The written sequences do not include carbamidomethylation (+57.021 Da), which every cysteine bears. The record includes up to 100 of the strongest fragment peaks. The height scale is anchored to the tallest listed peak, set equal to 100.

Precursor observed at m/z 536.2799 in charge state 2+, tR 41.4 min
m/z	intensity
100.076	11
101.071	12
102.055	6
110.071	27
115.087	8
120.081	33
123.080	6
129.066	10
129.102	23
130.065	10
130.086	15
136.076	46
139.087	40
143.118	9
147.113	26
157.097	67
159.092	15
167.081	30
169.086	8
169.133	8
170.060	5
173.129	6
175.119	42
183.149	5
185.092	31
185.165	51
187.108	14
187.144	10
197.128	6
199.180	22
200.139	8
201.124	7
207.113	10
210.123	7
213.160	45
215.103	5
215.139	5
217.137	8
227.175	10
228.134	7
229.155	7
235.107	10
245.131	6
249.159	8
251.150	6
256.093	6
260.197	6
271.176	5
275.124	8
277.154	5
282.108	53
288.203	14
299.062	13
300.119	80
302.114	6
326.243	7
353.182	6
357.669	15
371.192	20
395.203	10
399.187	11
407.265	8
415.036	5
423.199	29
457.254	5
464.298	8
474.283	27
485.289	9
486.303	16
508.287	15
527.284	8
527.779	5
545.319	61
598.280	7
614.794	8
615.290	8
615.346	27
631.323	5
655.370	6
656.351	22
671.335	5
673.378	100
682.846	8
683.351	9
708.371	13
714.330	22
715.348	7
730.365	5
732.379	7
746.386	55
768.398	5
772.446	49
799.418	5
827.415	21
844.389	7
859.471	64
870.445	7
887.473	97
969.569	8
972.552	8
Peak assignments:
175.119,y1 +R
288.203,y2 +I
474.283,y3 +W
545.319,y4 +A
673.378,y5 +Q
772.446,y6 +V
887.473,y7 +D
185.092,b2 +[Delta:H(2)C(2)]-GT
300.119,b3 +D
399.187,b4 +V
598.280,b6 +QA
271.176,y2-NH3
457.254,y3-NH3
656.351,y5-NH3
870.445,y7-NH3
167.081,b2-H2O
282.108,b3-H2O
157.097,a2
371.192,a4
187.108,DV-CO internal
200.139,VQ-CO internal
215.103,DV internal
228.134,VQ internal
101.071,Imm-Q
159.092,Imm-W
Call: [Delta:H(2)C(2)]-GTDVQAWIR (confidence 90%)
Monoisotopic mass: 1070.5509 Da
Mass error: -5.3 ppm
Intensity explained: 44%
Bond coverage: 7 of 8
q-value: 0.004
From protein: Lysozyme C (LYZ, P00698)
Position in protein: 135-143
Species: Gallus gallus
Neutral mass: 1070.545 Da

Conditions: The proteins had been digested by trypsin. Mass spectrometer Orbitrap Exploris 480, fragmentation HCD.